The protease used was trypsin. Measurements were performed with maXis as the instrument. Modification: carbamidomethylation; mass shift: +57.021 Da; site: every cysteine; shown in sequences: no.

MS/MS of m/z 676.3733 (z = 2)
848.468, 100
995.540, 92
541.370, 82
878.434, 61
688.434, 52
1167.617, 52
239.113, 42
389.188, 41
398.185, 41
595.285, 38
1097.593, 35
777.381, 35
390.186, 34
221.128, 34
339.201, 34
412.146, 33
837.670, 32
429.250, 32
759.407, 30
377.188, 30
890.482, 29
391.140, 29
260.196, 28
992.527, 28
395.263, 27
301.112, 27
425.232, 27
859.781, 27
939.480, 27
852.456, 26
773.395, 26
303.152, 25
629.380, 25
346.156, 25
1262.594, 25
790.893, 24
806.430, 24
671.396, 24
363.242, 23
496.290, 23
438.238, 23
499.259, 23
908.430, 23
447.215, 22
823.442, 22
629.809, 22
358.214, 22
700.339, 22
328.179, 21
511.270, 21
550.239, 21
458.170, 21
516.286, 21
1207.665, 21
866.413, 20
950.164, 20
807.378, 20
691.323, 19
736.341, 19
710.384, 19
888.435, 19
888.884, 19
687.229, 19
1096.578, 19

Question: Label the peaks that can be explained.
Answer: {"260.20": "y2", "339.20": "b4-H2O", "395.26": "internal-PALI", "429.25": "internal-FPAL", "541.37": "y5", "688.43": "y6", "848.47": "y7", "908.43": "b8", "995.54": "y8", "1096.58": "y9", "1167.62": "y10"}

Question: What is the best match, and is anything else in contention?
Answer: AIATFCFPALIK (almost certain)

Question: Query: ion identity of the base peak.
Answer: m/z 848.468: y7, the last 7 residues (CFPALIK), charge 1+.